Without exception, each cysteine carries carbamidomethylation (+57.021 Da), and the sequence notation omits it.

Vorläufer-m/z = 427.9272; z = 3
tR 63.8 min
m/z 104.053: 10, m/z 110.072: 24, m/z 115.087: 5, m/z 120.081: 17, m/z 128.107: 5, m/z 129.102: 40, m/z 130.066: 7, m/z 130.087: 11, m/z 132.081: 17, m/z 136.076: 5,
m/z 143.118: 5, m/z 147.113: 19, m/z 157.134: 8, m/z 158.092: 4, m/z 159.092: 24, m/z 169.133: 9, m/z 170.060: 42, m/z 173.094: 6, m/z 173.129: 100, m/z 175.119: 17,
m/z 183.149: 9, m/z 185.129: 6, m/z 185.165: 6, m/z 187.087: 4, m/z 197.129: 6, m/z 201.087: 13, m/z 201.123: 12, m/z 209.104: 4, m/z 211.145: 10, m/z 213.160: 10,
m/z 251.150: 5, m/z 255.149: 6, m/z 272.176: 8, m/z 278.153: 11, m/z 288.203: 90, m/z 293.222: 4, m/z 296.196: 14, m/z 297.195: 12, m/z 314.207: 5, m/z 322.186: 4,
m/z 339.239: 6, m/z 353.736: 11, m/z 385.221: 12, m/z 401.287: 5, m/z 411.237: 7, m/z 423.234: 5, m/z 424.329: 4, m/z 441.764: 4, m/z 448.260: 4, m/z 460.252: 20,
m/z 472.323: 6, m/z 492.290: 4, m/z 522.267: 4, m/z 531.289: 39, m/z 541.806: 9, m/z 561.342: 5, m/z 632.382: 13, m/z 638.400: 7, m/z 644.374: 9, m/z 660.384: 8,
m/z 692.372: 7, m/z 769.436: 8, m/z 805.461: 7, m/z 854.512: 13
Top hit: WLKPLLAGDIR
Est. probability: 99%
Modified residues: none
Mass error: -0.6 ppm
Intensity explained: 31%
Bonds covered: 6 of 10
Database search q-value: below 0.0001
From protein: Acyl-CoA dehydrogenase family protein (MXAN_5895, Q1CZZ1)
Protein's organism: Myxococcus xanthus
Interpreted peaks: 158.09 is y(1)-NH3, 159.09 is imm. W, 175.12 is y(1), 272.18 is a(2), 288.20 is y(2), 339.24 is int. LKP, 385.22 is y(3)-H2O, 411.24 is b(3)-NH3, 460.25 is y(4), 531.29 is y(5), 638.40 is b(5), 644.37 is y(6), 854.51 is y(8)
Probable co-eluting peptide: SLAELHALGIMK/3 at m/z 428.24, with 147.11 is y(1), 201.12 is b(2), 278.15 is y(2), 448.26 is y(4), 561.34 is y(5), 632.38 is y(6), 769.44 is y(7)

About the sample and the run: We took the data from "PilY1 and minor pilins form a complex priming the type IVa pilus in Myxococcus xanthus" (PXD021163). Sample from Myxococcus xanthus DK 1622. Experimental condition: strain: DK1622 derivative. Proteins were digested with trypsin. Instrument | Q Exactive.